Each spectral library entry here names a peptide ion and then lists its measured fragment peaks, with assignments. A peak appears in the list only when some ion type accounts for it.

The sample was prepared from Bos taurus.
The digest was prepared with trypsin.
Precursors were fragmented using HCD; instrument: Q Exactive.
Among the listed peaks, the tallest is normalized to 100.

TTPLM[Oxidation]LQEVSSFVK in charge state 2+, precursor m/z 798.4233
147.113 17 y1
175.106 7 a2
185.093 4 b2-H2O
203.103 10 b2
246.181 4 y2
300.156 5 b3
358.181 20 internal PLM[Oxidation]
471.261 6 internal PLM[Oxidation]L
480.282 4 y4
567.310 11 y5
592.308 5 y10(2+)
599.325 5 internal PLM[Oxidation]LQ
665.376 23 y12-CH4SO(2+)
697.374 100 y12(2+)
795.419 12 y7
906.447 7 y8-NH3
913.428 5 b8-NH3
923.488 24 y8
1036.563 20 y9
1119.602 9 y10-CH4SO
1183.600 22 y10
1296.690 7 y11
1393.727 13 y12
Probability: 0.99

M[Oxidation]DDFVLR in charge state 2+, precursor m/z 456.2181
175.119 79 y1
199.071 13 b2-CH4SO
263.068 18 b2
288.202 100 y2
314.099 12 b3-CH4SO
387.271 36 y3
424.217 34 prec-CH4SO(2+)
447.706 15 prec-NH3(2+)
534.341 49 y4
649.362 34 y5
764.387 36 y6
Probability: 0.99

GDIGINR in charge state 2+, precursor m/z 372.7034
145.061 4 a2
173.056 6 b2
175.119 13 y1
258.144 35 a3
272.135 8 y2-NH3
286.681 3 y5(2+)
289.163 8 y2
335.676 6 y6-NH3(2+)
343.160 3 b4
402.246 15 y3
442.239 4 y4-NH3
459.267 100 y4
572.352 17 y5
Probability: 0.95